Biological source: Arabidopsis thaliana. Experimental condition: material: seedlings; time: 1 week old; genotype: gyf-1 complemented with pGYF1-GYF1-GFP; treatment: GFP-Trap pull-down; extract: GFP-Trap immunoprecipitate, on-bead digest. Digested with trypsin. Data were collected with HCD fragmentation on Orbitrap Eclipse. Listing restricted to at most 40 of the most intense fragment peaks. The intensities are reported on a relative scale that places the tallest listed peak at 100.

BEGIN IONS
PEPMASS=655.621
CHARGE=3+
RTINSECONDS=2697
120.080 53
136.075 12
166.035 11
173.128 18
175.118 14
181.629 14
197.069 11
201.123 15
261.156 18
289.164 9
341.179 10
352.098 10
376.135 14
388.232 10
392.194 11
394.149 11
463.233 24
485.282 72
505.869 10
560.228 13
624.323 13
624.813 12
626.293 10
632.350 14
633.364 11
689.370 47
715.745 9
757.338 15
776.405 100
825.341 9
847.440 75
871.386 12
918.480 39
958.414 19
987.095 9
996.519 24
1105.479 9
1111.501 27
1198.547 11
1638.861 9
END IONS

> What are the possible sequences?
1. STQNETQAFSNMYAMNK (almost certain)

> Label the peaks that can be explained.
[(120.080, "immonium F"), (136.075, "immonium Y"), (261.156, "y2"), (392.194, "y3"), (463.233, "y4"), (560.228, "b5"), (626.293, "y5"), (757.338, "y6"), (871.386, "y7"), (958.414, "y8"), (1105.479, "y9")]

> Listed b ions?
b5.